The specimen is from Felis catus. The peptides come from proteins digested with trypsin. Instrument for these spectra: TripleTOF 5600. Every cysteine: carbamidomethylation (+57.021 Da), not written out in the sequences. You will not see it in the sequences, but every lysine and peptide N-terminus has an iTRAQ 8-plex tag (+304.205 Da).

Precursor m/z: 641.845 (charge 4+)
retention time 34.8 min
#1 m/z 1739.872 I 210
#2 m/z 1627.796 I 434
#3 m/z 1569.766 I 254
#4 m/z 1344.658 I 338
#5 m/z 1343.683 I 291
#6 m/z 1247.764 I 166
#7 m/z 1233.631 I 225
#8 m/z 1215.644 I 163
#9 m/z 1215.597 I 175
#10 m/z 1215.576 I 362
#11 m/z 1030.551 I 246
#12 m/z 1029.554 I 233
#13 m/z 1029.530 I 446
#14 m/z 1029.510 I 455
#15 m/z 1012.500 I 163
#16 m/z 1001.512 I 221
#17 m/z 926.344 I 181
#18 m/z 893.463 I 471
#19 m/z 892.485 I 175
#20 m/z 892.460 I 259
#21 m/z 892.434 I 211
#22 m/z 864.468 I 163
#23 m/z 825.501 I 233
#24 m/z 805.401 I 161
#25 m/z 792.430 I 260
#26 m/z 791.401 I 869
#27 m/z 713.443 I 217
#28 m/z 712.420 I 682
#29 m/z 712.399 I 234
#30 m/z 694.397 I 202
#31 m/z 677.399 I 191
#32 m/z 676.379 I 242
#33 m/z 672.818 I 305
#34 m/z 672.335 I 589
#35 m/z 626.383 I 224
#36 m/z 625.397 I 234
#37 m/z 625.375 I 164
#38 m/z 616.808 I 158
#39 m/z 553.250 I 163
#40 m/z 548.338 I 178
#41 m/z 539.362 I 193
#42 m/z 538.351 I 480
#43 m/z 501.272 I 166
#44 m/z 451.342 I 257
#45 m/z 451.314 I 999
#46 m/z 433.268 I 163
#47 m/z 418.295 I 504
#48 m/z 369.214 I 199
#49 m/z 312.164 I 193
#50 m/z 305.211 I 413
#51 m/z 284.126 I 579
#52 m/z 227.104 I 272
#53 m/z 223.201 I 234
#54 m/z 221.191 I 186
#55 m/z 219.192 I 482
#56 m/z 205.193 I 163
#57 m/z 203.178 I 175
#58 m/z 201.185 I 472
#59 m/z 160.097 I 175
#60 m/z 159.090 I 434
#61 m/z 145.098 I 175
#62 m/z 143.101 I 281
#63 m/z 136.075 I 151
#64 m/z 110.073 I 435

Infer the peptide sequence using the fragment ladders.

The precursor sits at m/z 641.845 with charge 4+, so the neutral mass is 2563.351 Da.

Start at 19.018 (water plus a proton) and follow the y series from the C-terminus:
y1 451.314: +432.296 = K(+304.21)
y2 538.351: +87.037 = S
y3 625.375: +87.024 = S
y4 712.420: +87.045 = S
y5 825.501: +113.081 = L/I
Remaining mass between the last y ion and MH+: 1738.86 = an unread stretch

The b ladder begins at 1.007 (a proton) and is read from the N-terminus:
b1 418.295: +417.288 = L/I with the terminal +304.21
b3 676.379: +258.084 = a gap consistent with E + E
b4 791.401: +115.022 = D
b5 892.460: +101.059 = T
b6 1029.510: +137.050 = H
b7 1215.597: +186.087 = W
b(n) 1569.766: +354.169 = an unread stretch
b(n) 1739.872: +170.106 = a gap, perhaps A + V, or G + L/I

What the steps support is L<258.084>DTHW<354.169><170.106>LSSSK; they leave the rest open. Any L could be I.

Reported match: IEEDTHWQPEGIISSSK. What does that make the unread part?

EE weighs 258.085, for the gap of 258.084.
QPE weighs 354.154, for the gap of 354.169.
GI weighs 170.106, for the gap of 170.106.
Total: 2563.338 Da calculated, 2563.351 Da from the precursor.

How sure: 0.99
Labelled peaks: 451.31 [y(1)] | 791.40 [b(4)] | 712.42 [y(4)] | 672.34 [b(8)^2] | 284.13 [int. PEG] | 418.30 [b(1)] | 538.35 [y(2)] | 1029.51 [b(6)] | 110.07 [H immonium] | 159.09 [W immonium] | 305.21 [intact tag] | 892.46 [b(5)] | 1569.77 [b(10)] | 676.38 [b(3)] | 825.50 [y(5)] | 1739.87 [b(12)] | 694.40 [y(4)-18] | 1215.60 [b(7)] | 625.38 [y(3)] | 553.25 [int. THWQ] | 864.47 [a(5)]